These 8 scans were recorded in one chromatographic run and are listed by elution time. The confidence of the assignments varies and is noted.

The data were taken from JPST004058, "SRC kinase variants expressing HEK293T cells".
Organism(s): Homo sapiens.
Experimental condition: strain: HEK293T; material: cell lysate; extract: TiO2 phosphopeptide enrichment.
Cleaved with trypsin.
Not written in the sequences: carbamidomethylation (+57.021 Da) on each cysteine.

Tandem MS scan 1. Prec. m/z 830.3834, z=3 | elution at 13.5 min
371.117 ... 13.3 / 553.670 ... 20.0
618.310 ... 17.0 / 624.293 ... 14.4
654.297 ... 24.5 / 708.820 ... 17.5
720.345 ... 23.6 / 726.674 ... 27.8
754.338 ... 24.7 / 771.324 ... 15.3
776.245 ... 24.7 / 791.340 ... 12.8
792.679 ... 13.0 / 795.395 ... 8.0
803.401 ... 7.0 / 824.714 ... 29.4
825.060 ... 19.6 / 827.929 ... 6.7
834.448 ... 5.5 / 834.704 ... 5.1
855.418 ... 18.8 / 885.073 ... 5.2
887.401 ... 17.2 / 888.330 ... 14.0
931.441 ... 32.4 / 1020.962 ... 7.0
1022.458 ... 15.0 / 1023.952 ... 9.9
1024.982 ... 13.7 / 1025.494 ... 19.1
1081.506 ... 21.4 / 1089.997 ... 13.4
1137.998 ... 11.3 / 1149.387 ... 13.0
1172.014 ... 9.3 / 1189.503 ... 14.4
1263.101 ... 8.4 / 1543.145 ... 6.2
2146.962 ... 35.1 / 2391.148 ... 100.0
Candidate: LTQTSGQSTHTHKEPAS(ph)GDEGIK (confidence 0.85)
Ion assignments: 618.310 (y6) | 803.401 (b8) | 824.714 (parent-NH3^3) | 855.418 (y9-H3PO4) | 887.401 (y16^2) | 1022.458 (b19^2) | 1024.982 (y20-H3PO4^2) | 1137.998 (y21^2) | 1172.014 (b22^2) | 2146.962 (y20)

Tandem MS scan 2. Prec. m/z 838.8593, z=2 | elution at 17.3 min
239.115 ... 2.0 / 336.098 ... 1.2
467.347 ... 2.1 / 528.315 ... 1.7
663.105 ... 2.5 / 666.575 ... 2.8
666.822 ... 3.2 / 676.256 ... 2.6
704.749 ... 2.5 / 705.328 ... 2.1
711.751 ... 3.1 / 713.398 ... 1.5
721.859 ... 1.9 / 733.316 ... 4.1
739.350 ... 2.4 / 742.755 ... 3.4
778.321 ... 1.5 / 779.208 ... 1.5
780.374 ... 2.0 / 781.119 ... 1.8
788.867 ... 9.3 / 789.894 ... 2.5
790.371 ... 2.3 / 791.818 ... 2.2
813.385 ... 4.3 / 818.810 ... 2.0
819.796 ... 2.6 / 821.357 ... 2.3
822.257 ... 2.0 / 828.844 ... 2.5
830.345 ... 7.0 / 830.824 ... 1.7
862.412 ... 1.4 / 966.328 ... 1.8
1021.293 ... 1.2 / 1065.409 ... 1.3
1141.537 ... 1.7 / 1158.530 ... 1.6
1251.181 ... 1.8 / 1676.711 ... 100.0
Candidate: THS(ph)LCNGDSPGPVQK (confidence 0.50); else THSLCNGDS(ph)PGPVQK (confidence 0.35)
Ion assignments for the first candidate: 239.115 (b2) | 528.315 (y5) | 739.350 (y14-H3PO4^2) | 830.345 (parent-NH3^2) | 1158.530 (y11) | 1676.711 (parent)

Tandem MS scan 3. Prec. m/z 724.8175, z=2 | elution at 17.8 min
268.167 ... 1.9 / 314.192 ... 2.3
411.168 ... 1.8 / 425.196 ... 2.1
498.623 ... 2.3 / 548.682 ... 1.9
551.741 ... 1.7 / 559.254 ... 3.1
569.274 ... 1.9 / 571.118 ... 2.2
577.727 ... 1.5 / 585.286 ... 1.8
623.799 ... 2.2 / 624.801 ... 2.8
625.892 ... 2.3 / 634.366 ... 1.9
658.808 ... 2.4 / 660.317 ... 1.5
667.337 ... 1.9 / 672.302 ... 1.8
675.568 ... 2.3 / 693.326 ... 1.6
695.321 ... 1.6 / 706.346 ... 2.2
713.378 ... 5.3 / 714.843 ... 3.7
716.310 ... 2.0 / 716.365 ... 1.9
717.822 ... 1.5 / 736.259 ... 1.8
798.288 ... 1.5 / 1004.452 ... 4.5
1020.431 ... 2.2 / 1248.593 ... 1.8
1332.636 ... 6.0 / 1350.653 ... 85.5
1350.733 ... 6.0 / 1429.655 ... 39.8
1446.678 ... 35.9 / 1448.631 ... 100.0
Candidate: KLDQVES(ph)GSYDK (confidence 0.30); else KLDQVESGS(ph)YDK (confidence 0.25)
Ion assignments for the first candidate: 425.196 (y3) | 713.378 (b6) | 716.310 (parent-NH3^2) | 736.259 (y6) | 1448.631 (parent)

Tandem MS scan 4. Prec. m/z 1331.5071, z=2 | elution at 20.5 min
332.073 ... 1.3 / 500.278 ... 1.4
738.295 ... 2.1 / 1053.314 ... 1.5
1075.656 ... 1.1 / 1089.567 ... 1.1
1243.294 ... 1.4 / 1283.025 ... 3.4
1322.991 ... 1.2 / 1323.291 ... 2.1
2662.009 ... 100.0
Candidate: LQEEGGGSDEEETGS(ph)PSEDGMQSAR (confidence 0.30); else LQEEGGGSDEEETGSPSEDGMQS(ph)AR (confidence 0.15); else LQEEGGGSDEEETGSPS(ph)EDGMQSAR (confidence 0.10)
Ion assignments for the first candidate: 1322.991 (parent-NH3^2) | 2662.009 (parent)

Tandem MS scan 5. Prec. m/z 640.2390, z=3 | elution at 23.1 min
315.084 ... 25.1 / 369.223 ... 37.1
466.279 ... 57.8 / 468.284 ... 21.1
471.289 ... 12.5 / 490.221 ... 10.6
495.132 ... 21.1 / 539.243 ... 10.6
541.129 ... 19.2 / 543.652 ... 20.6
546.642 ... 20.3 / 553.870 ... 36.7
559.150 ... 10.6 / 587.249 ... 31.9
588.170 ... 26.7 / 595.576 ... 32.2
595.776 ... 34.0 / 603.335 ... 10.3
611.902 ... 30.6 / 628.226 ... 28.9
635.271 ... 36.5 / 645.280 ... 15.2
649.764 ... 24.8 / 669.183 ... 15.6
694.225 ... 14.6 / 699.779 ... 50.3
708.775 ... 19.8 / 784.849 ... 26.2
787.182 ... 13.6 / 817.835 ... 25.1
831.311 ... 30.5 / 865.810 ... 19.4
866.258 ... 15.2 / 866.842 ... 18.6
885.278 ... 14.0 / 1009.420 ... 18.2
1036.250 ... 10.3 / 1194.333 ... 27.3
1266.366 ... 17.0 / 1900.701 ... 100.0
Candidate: STAY(ph)EDYYY(ph)HPPPR (confidence 0.40); else STAY(ph)EDYY(ph)YHPPPR (confidence 0.35)
Ion assignments for the first candidate: 369.223 (y3) | 466.279 (y4) | 603.335 (y5) | 699.779 (y10-H2O^2) | 708.775 (y10^2) | 865.810 (y12^2) | 1009.420 (y7)

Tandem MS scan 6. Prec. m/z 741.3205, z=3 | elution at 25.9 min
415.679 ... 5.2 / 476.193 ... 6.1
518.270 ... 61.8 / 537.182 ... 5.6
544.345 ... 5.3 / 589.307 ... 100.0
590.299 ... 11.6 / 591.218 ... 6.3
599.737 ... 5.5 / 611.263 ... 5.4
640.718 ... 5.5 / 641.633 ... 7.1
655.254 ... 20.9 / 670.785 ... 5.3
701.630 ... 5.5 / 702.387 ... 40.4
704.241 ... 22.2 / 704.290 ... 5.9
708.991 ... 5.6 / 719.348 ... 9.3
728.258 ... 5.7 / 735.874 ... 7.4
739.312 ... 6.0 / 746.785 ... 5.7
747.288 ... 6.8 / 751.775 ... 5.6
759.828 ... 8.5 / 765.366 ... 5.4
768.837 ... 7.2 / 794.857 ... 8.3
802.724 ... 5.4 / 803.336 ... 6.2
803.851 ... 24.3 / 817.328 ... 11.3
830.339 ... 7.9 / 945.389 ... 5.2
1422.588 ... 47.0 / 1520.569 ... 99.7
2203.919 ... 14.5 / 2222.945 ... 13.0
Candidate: S(ph)RTSVQT(ph)EDDQLIAGQSAR (confidence 0.55); else SRTS(ph)VQT(ph)EDDQLIAGQSAR (confidence 0.20); else SRT(ph)SVQT(ph)EDDQLIAGQSAR (confidence 0.15)
Ion assignments for the first candidate: 476.193 (b8-H3PO4^2) | 518.270 (y5) | 589.307 (y6) | 591.218 (b10-H3PO4^2) | 611.263 (b5) | 655.254 (b11-H3PO4^2) | 702.387 (y7) | 704.241 (b11^2) | 739.312 (b6) | 751.775 (b12-H2O^2) | 803.851 (b14-H3PO4^2) | 817.328 (b13^2) | 945.389 (b16^2) | 1422.588 (b12-H3PO4) | 1520.569 (b12)

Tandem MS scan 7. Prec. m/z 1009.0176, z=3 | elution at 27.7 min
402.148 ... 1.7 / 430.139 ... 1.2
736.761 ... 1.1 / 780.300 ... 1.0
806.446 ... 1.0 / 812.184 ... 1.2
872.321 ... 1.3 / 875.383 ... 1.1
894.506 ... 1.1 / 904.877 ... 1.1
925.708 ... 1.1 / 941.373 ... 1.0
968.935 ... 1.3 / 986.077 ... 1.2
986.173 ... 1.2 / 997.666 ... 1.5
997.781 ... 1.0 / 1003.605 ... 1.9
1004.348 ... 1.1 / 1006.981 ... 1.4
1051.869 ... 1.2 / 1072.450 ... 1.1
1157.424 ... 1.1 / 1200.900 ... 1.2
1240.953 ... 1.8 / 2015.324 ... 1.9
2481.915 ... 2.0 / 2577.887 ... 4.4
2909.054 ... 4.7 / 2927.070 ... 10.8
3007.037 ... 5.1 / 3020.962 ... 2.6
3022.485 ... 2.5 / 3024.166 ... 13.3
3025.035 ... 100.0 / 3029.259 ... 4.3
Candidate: EGM(ox)NPS(ph)YDEYADS(ph)DEDQHDAYLER (confidence 0.30); else EGM(ox)NPS(ph)YDEYADSDEDQHDAY(ph)LER (confidence 0.10); else EGM(ox)NPSY(ph)DEYADS(ph)DEDQHDAYLER (confidence 0.05)
Ion assignments for the first candidate: 430.139 (b4-H2O) | 872.321 (y14^2) | 904.877 (y15-H3PO4^2) | 1157.424 (y18^2) | 2577.887 (y20) | 3025.035 (parent)

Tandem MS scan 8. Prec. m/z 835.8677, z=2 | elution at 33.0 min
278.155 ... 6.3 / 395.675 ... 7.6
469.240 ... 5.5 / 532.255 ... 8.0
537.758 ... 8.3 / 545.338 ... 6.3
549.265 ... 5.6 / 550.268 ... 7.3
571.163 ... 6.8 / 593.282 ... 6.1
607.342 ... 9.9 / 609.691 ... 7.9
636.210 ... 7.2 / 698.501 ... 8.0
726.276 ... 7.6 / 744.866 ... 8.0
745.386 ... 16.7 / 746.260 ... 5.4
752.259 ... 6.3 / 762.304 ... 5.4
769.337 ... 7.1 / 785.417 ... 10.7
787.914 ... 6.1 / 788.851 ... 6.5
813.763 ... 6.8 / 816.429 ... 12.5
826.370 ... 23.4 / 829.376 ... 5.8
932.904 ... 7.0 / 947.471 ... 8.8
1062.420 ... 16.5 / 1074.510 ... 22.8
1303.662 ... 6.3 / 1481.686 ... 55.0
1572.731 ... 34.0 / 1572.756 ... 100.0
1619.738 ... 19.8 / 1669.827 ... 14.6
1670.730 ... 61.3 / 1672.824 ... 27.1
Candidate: S(ph)SLTQEEAPVSWEK (confidence 0.35); else SSLT(ph)QEEAPVSWEK (confidence 0.35); else SS(ph)LTQEEAPVSWEK (confidence 0.20)
Ion assignments for the first candidate: 537.758 (y9^2) | 549.265 (y4) | 593.282 (y10-NH3^2) | 726.276 (b6) | 745.386 (y6) | 816.429 (y7) | 1074.510 (y9) | 1670.730 (parent)